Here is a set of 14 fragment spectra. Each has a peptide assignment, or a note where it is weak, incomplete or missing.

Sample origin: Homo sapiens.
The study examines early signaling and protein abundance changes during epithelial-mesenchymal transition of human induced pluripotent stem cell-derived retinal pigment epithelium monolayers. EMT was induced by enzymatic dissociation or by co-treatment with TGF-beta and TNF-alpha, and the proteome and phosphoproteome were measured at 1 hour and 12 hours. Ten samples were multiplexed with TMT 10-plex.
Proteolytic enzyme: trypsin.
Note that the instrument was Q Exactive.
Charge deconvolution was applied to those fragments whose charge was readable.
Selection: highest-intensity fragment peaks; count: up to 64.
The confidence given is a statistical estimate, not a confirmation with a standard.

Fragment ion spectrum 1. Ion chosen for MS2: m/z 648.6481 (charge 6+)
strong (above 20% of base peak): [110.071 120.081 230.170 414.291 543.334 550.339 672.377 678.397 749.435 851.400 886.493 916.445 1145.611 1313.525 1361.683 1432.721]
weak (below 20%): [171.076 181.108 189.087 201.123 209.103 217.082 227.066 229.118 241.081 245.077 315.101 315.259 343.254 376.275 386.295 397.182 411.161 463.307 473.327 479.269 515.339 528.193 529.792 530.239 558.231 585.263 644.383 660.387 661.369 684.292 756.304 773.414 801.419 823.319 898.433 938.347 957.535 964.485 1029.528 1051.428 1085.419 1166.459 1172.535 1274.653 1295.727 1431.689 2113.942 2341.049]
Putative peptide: [TMT6plex]-LAEEEDLFDSAHPEEGDLDLASESTAHAQSSK[TMT6plex]
Confidence: almost certain, 99%
Calculated monoisotopic mass: 3885.8434 Da | Matched intensity: 81%
Matched peaks: 110.071 [Imm-H]; 120.081 [Imm-F]; 171.076 [int ST-H2O]; 181.108 [int AH-CO]; 189.087 [int ST]; 201.123 [int DL-CO]; 209.103 [int AH]; 217.082 [int SE]; 227.066 [int ED-H2O]; 229.118 [int DL]; 230.170 [whole tag]; 245.077 [int ED]; 315.259 [a1]; 343.254 [b1]; 376.275 [y1]; 386.295 [a2]; 397.182 [int STAH]; 411.161 [int DSAH]; 414.291 [b2]; 463.307 [y2]; 479.269 [y7²⁺]; 515.339 [a3]; 528.193 [int PEEGD]; 529.792 [y8²⁺]; 543.334 [b3]; 550.339 [y3]; 644.383 [a4]; 660.387 [y4-H2O]; 661.369 [y4-NH3]; 672.377 [b4]; 678.397 [y4]; 749.435 [y5]; 773.414 [y13²⁺]; 801.419 [b5]; 886.493 [y6]; 898.433 [b6-H2O]; 916.445 [b6]; 957.535 [y7]; 964.485 [y17-H2O²⁺]; 1029.528 [b7]; 1145.611 [y9]; 1274.653 [y10]; 1361.683 [y11]; 1431.689 [b11-H2O]; 1432.721 [y12]; 2113.942 [b17]

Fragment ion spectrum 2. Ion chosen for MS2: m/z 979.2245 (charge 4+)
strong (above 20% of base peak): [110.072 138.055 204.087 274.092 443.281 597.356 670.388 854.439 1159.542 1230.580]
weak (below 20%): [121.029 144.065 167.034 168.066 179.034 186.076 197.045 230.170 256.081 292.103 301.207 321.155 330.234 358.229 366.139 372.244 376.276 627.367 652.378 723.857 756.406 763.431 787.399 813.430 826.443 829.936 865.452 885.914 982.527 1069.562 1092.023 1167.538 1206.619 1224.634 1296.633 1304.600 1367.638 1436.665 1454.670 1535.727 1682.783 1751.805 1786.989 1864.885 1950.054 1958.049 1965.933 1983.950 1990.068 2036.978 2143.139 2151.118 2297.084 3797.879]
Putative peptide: [TMT6plex]-QPTAEGSGSDAHSVESLTAQNLSLHSGTAT[Phospho]PPLTSR
Confidence: more likely than not, 70%
Other candidates: [TMT6plex]-QPTAEGSGSDAHSVESLTAQNLSLHSGT[Phospho]ATPPLTSR (less likely, 15%)
Matched peaks (top candidate): 110.072 [Imm-H]; 230.170 [whole tag]; 330.234 [a1]; 358.229 [b1]; 627.367 [b4]; 652.378 [y6-H2O]; 670.388 [y6]; 756.406 [b5]; 813.430 [b6]; 982.527 [y10-H3PO4]; 1069.562 [y11-H3PO4]; 1092.023 [b20²⁺]; 1159.542 [b10]; 1167.538 [y11]; 1206.619 [y12-H3PO4]; 1230.580 [b11]; 1296.633 [b24-H2O²⁺]; 1304.600 [y12]; 1367.638 [b12]; 1436.665 [b13-H2O]; 1454.670 [b13]; 1535.727 [b14-H2O]; 1682.783 [b15]; 1751.805 [b16-H2O]; 1864.885 [b17-H2O]; 1965.933 [b18-H2O]; 1983.950 [b18]; 2036.978 [b19-H2O]; 2297.084 [b21]

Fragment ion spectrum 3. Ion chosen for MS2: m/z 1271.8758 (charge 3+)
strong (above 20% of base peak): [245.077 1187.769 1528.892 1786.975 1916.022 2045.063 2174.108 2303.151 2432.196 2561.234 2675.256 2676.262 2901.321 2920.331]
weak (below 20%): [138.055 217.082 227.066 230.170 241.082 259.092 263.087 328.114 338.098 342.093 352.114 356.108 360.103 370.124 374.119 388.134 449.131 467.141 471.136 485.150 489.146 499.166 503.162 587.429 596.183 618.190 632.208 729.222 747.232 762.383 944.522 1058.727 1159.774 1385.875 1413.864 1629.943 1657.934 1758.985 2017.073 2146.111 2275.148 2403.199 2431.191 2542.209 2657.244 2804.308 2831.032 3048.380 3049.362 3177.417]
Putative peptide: [TMT6plex]-TSESS[Phospho]ETSDSESDSK[TMT6plex]DTSGITEDNENS[Phospho]K[TMT6plex]
Confidence: less likely, 15%
Other candidates: [TMT6plex]-TS[Phospho]ESSETSDSESDSK[TMT6plex]DTSGITEDNENS[Phospho]K[TMT6plex] (less likely, 15%); [TMT6plex]-PHC[Carbamidomethyl]ESC[Carbamidomethyl]RHC[Carbamidomethyl]NSGLLVRNC[Carbamidomethyl]TIT[Phospho]ANAEC[Carbamidomethyl]AC[Carbamidomethyl]R via the M+1 peak (less likely, 10%); [TMT6plex]-TSES[Phospho]SETSDSESDSK[TMT6plex]DTSGITEDNENS[Phospho]K[TMT6plex] (less likely, 10%)
Matched peaks (top candidate): 230.170 [whole tag]

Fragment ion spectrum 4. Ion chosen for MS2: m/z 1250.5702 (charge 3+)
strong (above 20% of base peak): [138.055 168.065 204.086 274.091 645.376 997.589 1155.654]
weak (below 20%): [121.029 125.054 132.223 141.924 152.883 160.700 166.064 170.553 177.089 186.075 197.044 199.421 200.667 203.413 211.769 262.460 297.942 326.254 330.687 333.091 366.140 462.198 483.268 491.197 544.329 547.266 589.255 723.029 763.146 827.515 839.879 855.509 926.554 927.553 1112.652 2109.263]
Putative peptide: [TMT6plex]-VSQTPIAAGTGPNFSLSDLESSSYYSM[Oxidation]S[Phospho]PGAM[Oxidation]R
Confidence: less likely, 25%
Other candidates: [TMT6plex]-VSQTPIAAGTGPNFSLSDLESSSYYS[Phospho]M[Oxidation]SPGAM[Oxidation]R (less likely, 5%); [TMT6plex]-VSQTPIAAGTGPNFSLSDLESSSY[Phospho]YSM[Oxidation]SPGAM[Oxidation]R (less likely, 5%); [TMT6plex]-VSQTPIAAGTGPNFSLSDLESSSYY[Phospho]SM[Oxidation]SPGAM[Oxidation]R (less likely, 5%)
Matched peaks (top candidate): 483.268 [y5-CH4SO]; 544.329 [b3]; 547.266 [y5]; 645.376 [b4]; 827.515 [a6]; 855.509 [b6]; 926.554 [b7]; 997.589 [b8]; 1155.654 [b10]

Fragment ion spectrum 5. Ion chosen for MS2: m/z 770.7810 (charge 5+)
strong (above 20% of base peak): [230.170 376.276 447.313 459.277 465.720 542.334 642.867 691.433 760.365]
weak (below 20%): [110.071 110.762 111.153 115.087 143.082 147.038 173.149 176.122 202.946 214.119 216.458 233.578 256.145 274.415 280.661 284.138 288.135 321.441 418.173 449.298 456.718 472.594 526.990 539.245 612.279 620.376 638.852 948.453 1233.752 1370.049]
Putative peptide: [TMT6plex]-AASGEDSTEEALAAAAAPWEGGPVPGVDRS[Phospho]PFAK[TMT6plex]
Confidence: about even, 60%
Matched peaks: 115.087 [int AA-CO]; 143.082 [int AA]; 214.119 [int AAA]; 230.170 [whole tag]; 256.145 [int PW-CO]; 284.138 [int PW]; 376.276 [y1]; 447.313 [y2]; 459.277 [b3]; 642.867 [y10-H3PO4²⁺]; 691.433 [y4]; 760.365 [b6]; 948.453 [b8]

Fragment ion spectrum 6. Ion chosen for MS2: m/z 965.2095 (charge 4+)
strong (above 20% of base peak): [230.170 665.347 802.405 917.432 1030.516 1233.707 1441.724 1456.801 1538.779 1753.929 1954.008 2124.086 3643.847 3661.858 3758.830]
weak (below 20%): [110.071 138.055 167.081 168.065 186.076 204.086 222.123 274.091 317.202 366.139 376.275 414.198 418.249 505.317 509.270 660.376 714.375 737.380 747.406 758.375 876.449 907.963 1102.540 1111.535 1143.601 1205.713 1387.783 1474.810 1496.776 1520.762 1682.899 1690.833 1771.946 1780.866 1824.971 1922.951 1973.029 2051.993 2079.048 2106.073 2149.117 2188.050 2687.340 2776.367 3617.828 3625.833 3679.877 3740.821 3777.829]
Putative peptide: [TMT6plex]-STLESEK[TMT6plex]PGS[Phospho]PEAAETS[Phospho]PPSNIIDHC[Carbamidomethyl]EK[TMT6plex]
Confidence: highly likely, 85%
Other candidates: [TMT6plex]-STLESEK[TMT6plex]PGSPEAAET[Phospho]S[Phospho]PPSNIIDHC[Carbamidomethyl]EK[TMT6plex] (less likely, 10%)
Calculated monoisotopic mass: 3856.8088 Da | Matched intensity: 65%
Matched peaks (top candidate): 110.071 [Imm-H]; 230.170 [whole tag]; 317.202 [b1]; 376.275 [y1]; 418.249 [b2]; 505.317 [y2]; 509.270 [int PPSNI]; 660.376 [b4]; 665.347 [y3]; 747.406 [b5]; 802.405 [y4]; 876.449 [b6]; 917.432 [y5]; 1030.516 [y6]; 1111.535 [b17-H3PO4²⁺]; 1143.601 [y7]; 1205.713 [a7]; 1233.707 [b7]; 1387.783 [b9]; 1441.724 [y10]; 1456.801 [b10-H3PO4]; 1520.762 [y11-H2O]; 1538.779 [y11]; 1682.899 [b12-H3PO4]; 1753.929 [b13-H3PO4]; 1780.866 [b12]; 1824.971 [b14-H3PO4]; 1922.951 [b14]; 1954.008 [b15-H3PO4]; 2051.993 [b15]

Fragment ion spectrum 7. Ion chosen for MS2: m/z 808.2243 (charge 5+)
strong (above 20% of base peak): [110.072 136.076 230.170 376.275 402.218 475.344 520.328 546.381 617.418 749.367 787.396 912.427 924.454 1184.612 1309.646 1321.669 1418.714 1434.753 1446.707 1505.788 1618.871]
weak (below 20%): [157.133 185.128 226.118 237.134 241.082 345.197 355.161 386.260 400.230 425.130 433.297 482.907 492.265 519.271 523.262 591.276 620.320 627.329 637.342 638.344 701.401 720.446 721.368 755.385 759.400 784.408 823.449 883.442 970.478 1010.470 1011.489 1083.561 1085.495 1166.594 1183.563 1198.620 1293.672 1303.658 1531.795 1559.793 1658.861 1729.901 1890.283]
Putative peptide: [TMT6plex]-GDPQQQSITHIAIPQEAYNAVHVSGS[Phospho]PTALAAVK[TMT6plex]
Confidence: about even, 45%
Other candidates: [TMT6plex]-GDPQQQSITHIAIPQEAYNAVHVSGSPT[Phospho]ALAAVK[TMT6plex] (less likely, 25%); [TMT6plex]-GDPQQQSITHIAIPQEAYNAVHVS[Phospho]GSPTALAAVK[TMT6plex] (less likely, 15%)
Matched peaks (top candidate): 110.072 [Imm-H]; 136.076 [Imm-Y]; 157.133 [int IA-CO]; 185.128 [int IA]; 226.118 [int PQ]; 230.170 [whole tag]; 237.134 [int VH]; 355.161 [int PQE]; 376.275 [y1]; 402.218 [b2]; 475.344 [y2]; 546.381 [y3]; 617.418 [y4]; 627.329 [b4]; 755.385 [b5]; 823.449 [y14²⁺]; 883.442 [b6]; 970.478 [b7]; 1083.561 [b8]; 1166.594 [b9-H2O]; 1184.612 [b9]; 1293.672 [y11-NH3]; 1303.658 [b10-H2O]; 1321.669 [b10]; 1434.753 [b11]; 1505.788 [b12]; 1618.871 [b13]

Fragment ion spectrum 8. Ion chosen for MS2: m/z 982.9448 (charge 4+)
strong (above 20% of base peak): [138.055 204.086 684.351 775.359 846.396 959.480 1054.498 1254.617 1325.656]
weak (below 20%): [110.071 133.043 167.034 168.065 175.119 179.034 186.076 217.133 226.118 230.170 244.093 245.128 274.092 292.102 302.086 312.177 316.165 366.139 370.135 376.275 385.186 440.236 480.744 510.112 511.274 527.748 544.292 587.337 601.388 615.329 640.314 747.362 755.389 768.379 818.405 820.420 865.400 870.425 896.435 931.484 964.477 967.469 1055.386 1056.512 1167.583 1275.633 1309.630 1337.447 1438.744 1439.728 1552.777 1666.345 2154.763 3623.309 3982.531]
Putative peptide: [TMT6plex]-ANEAC[Carbamidomethyl]ALPFASTSSEGSNS[Phospho]ADNIASLSAQQEAQHR
Confidence: less likely, 20%
Other candidates: [TMT6plex]-ANEAC[Carbamidomethyl]ALPFAS[Phospho]TSSEGSNSADNIASLSAQQEAQHR (less likely, 15%); [TMT6plex]-ANEAC[Carbamidomethyl]ALPFASTSSEGS[Phospho]NSADNIASLSAQQEAQHR (less likely, 15%); [TMT6plex]-ANEAC[Carbamidomethyl]ALPFASTSS[Phospho]EGSNSADNIASLSAQQEAQHR (less likely, 15%)
Matched peaks (top candidate): 110.071 [Imm-H]; 133.043 [Imm-C(cam)]; 175.119 [y1]; 217.133 [int PF-CO]; 230.170 [whole tag]; 244.093 [int NE]; 245.128 [int PF]; 312.177 [y2]; 316.165 [int PFA]; 440.236 [y3]; 511.274 [y4]; 544.292 [b3]; 587.337 [a4]; 615.329 [b4]; 640.314 [y5]; 747.362 [a5]; 768.379 [y6]; 775.359 [b5]; 818.405 [a6]; 846.396 [b6]; 896.435 [y7]; 931.484 [a7]; 959.480 [b7]; 967.469 [y8]; 1054.498 [y9]; 1167.583 [y10]; 1254.617 [y11]; 1325.656 [y12]; 1438.744 [y13]; 1552.777 [y14]

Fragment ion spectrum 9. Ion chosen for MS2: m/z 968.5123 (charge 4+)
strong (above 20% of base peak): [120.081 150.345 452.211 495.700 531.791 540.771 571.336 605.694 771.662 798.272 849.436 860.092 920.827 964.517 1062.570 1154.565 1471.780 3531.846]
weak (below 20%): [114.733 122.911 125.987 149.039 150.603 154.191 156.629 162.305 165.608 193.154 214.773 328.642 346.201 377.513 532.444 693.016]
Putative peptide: [TMT6plex]-NLNYDTFGLAVPSTLPAGPEIGPSPAPPYGLFVGGR
Confidence: about even, 60%
Matched peaks: 120.081 [Imm-F]; 452.211 [int PAGPE]; 531.791 [y10²⁺]; 571.336 [b3]; 849.436 [b5]; 1062.570 [y10]; 1154.565 [b8]; 1471.780 [y15]

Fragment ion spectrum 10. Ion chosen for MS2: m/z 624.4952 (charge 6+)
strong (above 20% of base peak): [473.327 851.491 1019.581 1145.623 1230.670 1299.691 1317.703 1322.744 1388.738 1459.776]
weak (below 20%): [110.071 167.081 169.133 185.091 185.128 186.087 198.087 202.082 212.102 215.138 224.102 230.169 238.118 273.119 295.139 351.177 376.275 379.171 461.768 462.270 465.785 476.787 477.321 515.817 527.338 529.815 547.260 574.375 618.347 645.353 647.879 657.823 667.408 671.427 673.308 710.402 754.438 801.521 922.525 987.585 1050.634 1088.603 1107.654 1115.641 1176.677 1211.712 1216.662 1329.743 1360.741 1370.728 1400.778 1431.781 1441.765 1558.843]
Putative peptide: [TMT6plex]-K[TMT6plex]VDEGAGDSAAVASGGAQTLALAGS[Phospho]PAPSGHPK[TMT6plex]
Confidence: almost certain, 99%
Calculated monoisotopic mass: 3740.9343 Da | Matched intensity: 87%
Matched peaks: 110.071 [Imm-H]; 167.081 [int PS-H2O]; 185.091 [int PS]; 185.128 [int LA]; 186.087 [int GAG]; 202.082 [int SGG]; 215.138 [int TL]; 230.169 [whole tag]; 273.119 [int ASGG]; 376.275 [y1]; 379.171 [int PSGH]; 461.768 [y7²⁺]; 462.270 [y7²⁺ isotope]; 465.785 [b4²⁺]; 473.327 [y2]; 529.815 [b6²⁺]; 547.260 [int PAPSGH]; 657.823 [y11²⁺]; 667.408 [y4]; 754.438 [y5]; 801.521 [b3]; 851.491 [y6]; 922.525 [y7]; 987.585 [b5]; 1019.581 [y8]; 1088.603 [y9-H3PO4]; 1115.641 [b7]; 1145.623 [y10-H3PO4]; 1216.662 [y11-H3PO4]; 1230.670 [b8]; 1299.691 [b9-H2O]; 1317.703 [b9]; 1329.743 [y12-H3PO4]; 1360.741 [a10]; 1370.728 [b10-H2O]; 1388.738 [b10]; 1400.778 [y13-H3PO4]; 1431.781 [a11]; 1441.765 [b11-H2O]; 1459.776 [b11]; 1558.843 [b12]

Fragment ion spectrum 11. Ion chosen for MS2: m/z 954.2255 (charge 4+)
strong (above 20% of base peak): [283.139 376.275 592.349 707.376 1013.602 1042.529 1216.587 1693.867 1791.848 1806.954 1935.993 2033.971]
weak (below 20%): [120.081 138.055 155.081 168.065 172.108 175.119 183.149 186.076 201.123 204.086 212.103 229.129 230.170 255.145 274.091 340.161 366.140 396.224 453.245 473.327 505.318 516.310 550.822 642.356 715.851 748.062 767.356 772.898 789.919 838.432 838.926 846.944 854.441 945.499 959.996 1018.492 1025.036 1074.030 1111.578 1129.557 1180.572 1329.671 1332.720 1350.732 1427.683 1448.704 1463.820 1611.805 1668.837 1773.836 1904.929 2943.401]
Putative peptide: [TMT6plex]-K[TMT6plex]ISENS[Phospho]YSLDDLEIGPGQLSSSTFDSEK[TMT6plex]
Confidence: about even, 40%
Other candidates: [TMT6plex]-K[TMT6plex]ISENSYS[Phospho]LDDLEIGPGQLSSSTFDSEK[TMT6plex] (about even, 40%); [TMT6plex]-K[TMT6plex]IS[Phospho]ENSYSLDDLEIGPGQLSSSTFDSEK[TMT6plex] (less likely, 5%)
Matched peaks (top candidate): 120.081 [Imm-F]; 212.103 [int GPG]; 230.170 [whole tag]; 283.139 [int PGQ]; 340.161 [int GPGQ]; 376.275 [y1]; 396.224 [int PGQL]; 505.318 [y2]; 592.349 [y3]; 707.376 [y4]; 715.851 [b8-NH3²⁺]; 846.944 [b11-H3PO4²⁺]; 854.441 [y5]; 1013.602 [b5-NH3]; 1042.529 [y7]; 1129.557 [y8]; 1216.587 [y9]; 1329.671 [y10]; 1611.805 [y13]; 1668.837 [y14]; 1773.836 [b11-NH3]; 2943.401 [b23-NH3]

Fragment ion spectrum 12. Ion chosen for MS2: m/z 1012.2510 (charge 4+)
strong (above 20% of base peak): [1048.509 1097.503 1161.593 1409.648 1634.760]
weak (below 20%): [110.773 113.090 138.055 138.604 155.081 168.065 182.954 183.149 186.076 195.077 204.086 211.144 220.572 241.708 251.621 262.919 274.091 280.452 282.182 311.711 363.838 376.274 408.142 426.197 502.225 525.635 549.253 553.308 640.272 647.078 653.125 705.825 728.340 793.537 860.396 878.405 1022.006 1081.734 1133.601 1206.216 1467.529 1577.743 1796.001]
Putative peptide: [TMT6plex]-ENSGSSSIGIPIAVPTPS[Phospho]PPTIGPAPGSAPGSQYGTMTR
Confidence: less likely, 35%
Other candidates: [TMT6plex]-ENSGSSSIGIPIAVPT[Phospho]PSPPTIGPAPGSAPGSQYGTMTR (less likely, 25%)
Matched peaks (top candidate): 155.081 [int GP]; 183.149 [int IP-CO]; 211.144 [int IP]; 282.182 [int PIA]; 549.253 [y10²⁺]; 728.340 [y6]; 860.396 [b7-H2O]; 878.405 [b7]; 1022.006 [y21²⁺]; 1048.509 [b9]; 1097.503 [y10]; 1133.601 [a10]; 1161.593 [b10]; 1409.648 [y14]; 1577.743 [y16]; 1634.760 [y17]

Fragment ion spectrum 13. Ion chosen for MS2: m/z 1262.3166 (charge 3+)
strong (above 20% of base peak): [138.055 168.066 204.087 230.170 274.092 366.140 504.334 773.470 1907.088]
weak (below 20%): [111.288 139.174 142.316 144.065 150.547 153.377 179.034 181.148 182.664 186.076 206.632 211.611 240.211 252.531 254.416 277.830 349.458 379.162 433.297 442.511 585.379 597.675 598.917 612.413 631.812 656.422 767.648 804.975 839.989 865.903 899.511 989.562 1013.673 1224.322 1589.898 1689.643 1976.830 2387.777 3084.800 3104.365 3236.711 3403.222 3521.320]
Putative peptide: [TMT6plex]-ELLAK[TMT6plex]PIGPDDAIDALSSDFTC[Carbamidomethyl]GS[Phospho]PTAAGK[TMT6plex]
Confidence: highly likely, 85%
Calculated monoisotopic mass: 3783.9251 Da | Matched intensity: 30%
Matched peaks: 230.170 [whole tag]; 433.297 [y2]; 504.334 [y3]; 585.379 [b3]; 612.413 [b7²⁺]; 656.422 [b4]; 773.470 [y6]; 839.989 [b12²⁺]; 899.511 [y8-H3PO4]; 989.562 [b15²⁺]; 1013.673 [b5]; 1907.088 [b14]; 1976.830 [y17-NH3]

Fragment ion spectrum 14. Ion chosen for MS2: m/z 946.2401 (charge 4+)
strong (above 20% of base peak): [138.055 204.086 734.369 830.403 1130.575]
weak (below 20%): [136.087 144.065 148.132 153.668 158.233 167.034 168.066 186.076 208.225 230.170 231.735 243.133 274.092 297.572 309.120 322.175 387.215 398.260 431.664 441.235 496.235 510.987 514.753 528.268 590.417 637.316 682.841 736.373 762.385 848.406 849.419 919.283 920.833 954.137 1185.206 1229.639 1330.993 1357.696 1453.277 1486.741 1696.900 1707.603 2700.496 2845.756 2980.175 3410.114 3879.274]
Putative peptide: [TMT6plex]-VS[Phospho]PPASPTLEVELGSAELPLQGAVGPELPPGGGHGR
Confidence: about even, 60%
Matched peaks: 230.170 [whole tag]; 398.260 [b2-H3PO4]; 441.235 [int PTLE]; 496.235 [b2]; 528.268 [y11-H2O²⁺]; 637.316 [y7]; 734.369 [y8]; 830.403 [b6-H2O]; 848.406 [b6]; 1130.575 [y12]; 1229.639 [y13]; 1357.696 [y15]